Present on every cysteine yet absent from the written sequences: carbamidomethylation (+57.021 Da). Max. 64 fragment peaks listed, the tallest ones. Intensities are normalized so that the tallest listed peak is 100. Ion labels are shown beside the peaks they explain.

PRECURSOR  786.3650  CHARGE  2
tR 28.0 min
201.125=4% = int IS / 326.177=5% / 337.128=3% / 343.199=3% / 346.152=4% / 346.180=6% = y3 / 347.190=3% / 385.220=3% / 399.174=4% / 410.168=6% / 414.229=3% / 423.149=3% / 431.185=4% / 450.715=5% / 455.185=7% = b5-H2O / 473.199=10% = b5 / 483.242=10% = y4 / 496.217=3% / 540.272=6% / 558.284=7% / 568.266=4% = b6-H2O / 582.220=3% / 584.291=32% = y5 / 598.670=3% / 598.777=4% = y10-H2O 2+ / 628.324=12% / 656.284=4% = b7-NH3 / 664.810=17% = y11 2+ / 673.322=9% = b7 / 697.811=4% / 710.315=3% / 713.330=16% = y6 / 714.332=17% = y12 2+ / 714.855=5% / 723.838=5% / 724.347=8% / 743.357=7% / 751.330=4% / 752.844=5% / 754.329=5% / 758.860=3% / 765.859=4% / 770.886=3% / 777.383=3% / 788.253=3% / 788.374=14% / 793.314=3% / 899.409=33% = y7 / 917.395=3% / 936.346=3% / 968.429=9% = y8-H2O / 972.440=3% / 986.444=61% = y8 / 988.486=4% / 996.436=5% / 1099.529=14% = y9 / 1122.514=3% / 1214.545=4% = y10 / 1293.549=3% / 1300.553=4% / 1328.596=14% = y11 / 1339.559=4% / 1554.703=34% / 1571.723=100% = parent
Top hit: GSVNDISWETHNGR, probability 99%
Mods: none; Molecular formula: C65H98N22O24; Precursor error: +1.9 ppm; Cleavages seen: 10 of 13; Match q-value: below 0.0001; Neutral mass: 1570.715 Da; Stretches of unproven order: G1-S2, N12-R14

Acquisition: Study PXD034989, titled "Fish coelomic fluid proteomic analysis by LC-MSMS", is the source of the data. Protein digestion was performed with trypsin. Source instrument: timsTOF Pro.